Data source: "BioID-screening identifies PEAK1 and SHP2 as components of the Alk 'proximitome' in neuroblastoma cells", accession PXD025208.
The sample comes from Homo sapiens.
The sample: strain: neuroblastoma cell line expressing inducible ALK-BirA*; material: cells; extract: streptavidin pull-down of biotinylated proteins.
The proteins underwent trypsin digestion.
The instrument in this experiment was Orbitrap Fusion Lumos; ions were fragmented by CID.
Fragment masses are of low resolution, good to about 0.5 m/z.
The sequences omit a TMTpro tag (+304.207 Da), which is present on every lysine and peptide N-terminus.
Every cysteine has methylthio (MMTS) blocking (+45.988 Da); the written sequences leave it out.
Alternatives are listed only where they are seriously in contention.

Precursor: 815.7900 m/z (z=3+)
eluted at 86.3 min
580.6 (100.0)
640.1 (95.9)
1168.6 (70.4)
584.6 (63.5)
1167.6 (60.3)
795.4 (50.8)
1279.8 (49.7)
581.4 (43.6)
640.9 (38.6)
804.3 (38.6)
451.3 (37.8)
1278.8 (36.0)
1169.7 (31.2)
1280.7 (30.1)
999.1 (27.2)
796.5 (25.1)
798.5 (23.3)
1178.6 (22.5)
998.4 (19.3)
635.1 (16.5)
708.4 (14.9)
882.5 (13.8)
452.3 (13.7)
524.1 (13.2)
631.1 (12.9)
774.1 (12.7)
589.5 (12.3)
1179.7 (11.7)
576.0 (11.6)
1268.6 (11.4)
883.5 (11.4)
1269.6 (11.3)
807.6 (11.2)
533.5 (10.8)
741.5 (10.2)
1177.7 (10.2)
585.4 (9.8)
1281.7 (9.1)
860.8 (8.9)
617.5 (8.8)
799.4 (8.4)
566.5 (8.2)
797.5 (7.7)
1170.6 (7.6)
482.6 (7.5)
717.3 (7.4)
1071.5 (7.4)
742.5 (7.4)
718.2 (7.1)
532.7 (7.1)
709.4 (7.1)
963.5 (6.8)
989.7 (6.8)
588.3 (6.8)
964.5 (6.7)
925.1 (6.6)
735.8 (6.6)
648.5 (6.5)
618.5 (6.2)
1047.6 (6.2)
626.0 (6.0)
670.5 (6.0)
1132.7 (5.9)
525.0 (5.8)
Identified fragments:
mz,ion
580.6,b8-H2O++ or y2
640.1,b9++
584.6,y8++
1167.6,y8
795.4,y4 or b4
451.3,y1
1278.8,b9
998.4,b16++
635.1,y9++
708.4,y3
882.5,y5
452.3,y1 isotope
589.5,b8++
1268.6,y9
1269.6,y9 isotope
1177.7,b8
709.4,y3 isotope
963.5,b6
648.5,b3
626.0,y9-H2O++
First choice: VLMFPATLTPSTSSQEK
Estimated confidence: secure
Lower-ranked matches: nothing close
Mods: only the fixed ones
Molecular formula: C97[13C]14H183N21[15N]4O33S
Calculated mass: 2444.3482 Da
Mass error: -0.0 ppm
Matched intensity: 47%
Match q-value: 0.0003
Protein match: Aftiphilin (AFTPH, Q6ULP2)
Organism: Homo sapiens
Observed mass: 2444.348 Da
Stretches of unproven order: V1-M3, F4-A6, T7-L8, P10-T12, Q15-E16